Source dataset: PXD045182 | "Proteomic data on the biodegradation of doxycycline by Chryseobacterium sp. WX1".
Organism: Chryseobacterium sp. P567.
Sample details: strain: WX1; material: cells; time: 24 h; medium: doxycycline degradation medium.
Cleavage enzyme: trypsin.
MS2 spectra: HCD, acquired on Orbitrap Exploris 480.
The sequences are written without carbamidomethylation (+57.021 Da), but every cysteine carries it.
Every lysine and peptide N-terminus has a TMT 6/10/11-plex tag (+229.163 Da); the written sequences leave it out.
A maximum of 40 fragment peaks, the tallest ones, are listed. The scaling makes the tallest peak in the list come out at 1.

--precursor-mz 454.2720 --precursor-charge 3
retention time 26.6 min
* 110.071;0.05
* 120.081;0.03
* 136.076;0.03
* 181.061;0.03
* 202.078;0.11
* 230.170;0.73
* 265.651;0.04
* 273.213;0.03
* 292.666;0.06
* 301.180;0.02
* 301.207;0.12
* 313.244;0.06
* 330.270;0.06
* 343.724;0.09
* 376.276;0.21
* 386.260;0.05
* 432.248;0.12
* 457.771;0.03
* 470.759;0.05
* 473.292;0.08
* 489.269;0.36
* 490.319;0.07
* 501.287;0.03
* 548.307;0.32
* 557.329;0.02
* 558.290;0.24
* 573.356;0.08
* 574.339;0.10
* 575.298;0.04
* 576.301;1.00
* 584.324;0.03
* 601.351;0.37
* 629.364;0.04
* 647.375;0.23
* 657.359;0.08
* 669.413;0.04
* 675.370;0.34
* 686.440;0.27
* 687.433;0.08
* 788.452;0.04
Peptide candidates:
  AMGSVLT(-18.01)NK	90%
Monoisotopic mass: 1359.7950 Da
Precursor mass error: -0.6 ppm
Bonds covered: 8 of 8
Observed mass: 1359.794 Da
Marked peaks:
ion	m/z
y1	376.276
y2	490.319
y3	573.356
y4	686.440
y4 2+	343.724
b1	301.207
b2	432.248
b3	489.269
b4	576.301
b5	675.370
b6	788.452
y2-NH3	473.292
y4-NH3	669.413
b4-H2O	558.290
b5-H2O	657.359
a1	273.213
a4	548.307
a5	647.375
whole tag	230.170